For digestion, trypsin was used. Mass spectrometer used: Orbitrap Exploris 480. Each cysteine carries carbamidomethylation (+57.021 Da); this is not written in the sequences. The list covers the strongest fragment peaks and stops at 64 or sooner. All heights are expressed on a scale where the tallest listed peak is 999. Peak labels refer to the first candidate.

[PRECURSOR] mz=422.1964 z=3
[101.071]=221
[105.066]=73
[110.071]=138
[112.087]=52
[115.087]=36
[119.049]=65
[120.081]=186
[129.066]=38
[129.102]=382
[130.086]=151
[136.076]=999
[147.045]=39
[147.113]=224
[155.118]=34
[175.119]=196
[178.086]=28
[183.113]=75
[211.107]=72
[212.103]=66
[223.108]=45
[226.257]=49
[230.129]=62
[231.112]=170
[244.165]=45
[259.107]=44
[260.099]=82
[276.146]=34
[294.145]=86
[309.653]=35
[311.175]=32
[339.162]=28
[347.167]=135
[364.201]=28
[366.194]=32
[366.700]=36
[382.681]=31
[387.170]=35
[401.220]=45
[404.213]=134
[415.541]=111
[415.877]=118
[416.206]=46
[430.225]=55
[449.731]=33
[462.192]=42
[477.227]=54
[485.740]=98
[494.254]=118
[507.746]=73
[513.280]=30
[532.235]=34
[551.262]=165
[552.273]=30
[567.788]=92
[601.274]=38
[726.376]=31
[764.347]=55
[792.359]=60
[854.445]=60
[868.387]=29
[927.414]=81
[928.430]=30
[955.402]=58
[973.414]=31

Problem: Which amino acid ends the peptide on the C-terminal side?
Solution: That is lysine (K).

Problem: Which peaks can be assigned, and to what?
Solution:
147.113,y1
854.445,y6
507.746,y7 2+
551.262,y8 2+
792.359,b6
955.402,b7
129.102,y1-H2O
130.086,y1-NH3
223.108,a2
764.347,a6
927.414,a7
101.071,imm Q
112.087,imm R-NH3
136.076,imm Y

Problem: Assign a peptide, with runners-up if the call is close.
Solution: YSCQRPYYK
Estimated probability: 99%

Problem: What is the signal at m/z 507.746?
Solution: That's y7 2+ at m/z 507.746, in other words the last 7 residues (CQRPYYK), charge 2+.

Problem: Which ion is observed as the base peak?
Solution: The peak at m/z 136.076 is assigned to imm Y, which represents the immonium ion of tyrosine.